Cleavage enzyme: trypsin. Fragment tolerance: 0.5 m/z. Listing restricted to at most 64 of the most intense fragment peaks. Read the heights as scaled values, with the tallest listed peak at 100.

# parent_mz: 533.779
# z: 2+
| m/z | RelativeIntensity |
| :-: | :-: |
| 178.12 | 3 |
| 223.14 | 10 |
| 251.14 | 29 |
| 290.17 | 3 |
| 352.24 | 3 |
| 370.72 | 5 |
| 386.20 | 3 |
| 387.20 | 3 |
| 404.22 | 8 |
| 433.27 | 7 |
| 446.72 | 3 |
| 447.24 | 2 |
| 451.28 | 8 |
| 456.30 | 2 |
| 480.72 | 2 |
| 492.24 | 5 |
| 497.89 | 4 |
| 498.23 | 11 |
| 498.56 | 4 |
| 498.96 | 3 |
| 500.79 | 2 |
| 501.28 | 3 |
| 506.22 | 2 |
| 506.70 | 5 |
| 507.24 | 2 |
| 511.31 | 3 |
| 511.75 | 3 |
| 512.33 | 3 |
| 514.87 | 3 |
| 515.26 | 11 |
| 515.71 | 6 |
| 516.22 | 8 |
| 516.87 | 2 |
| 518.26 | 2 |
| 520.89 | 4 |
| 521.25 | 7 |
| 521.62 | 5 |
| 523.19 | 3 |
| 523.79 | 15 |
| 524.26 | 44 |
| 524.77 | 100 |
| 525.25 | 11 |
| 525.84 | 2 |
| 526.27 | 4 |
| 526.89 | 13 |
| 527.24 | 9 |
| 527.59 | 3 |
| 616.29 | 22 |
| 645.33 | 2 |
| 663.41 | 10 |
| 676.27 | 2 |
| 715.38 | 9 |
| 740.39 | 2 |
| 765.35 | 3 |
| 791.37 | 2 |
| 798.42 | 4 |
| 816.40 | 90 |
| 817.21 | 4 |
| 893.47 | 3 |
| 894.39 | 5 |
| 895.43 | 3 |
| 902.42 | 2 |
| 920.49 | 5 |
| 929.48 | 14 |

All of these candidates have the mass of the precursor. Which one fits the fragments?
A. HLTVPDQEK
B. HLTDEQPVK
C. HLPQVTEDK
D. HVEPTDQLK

A - HLTVPDQEK. Matching b and y ions: 11 for A, 6 for B, 6 for C and 3 for D.

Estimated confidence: 0.99
Explained peaks: a_2 = 223.14 | b_2 = 251.14 | b_3 = 352.24 | y_3-H2O = 386.20 | y_3-NH3 = 387.20 | y_3 = 404.22 | b_4-H2O = 433.27 | b_4 = 451.28 | y_4-H2O = 501.28 | parent-H2O++ = 524.77 | y_5 = 616.29 | b_6-H2O = 645.33 | b_6 = 663.41 | y_6 = 715.38 | b_7 = 791.37 | y_7-H2O = 798.42 | y_7 = 816.40 | y_7 13C = 817.21 | b_8-H2O = 902.42 | b_8 = 920.49 | y_8 = 929.48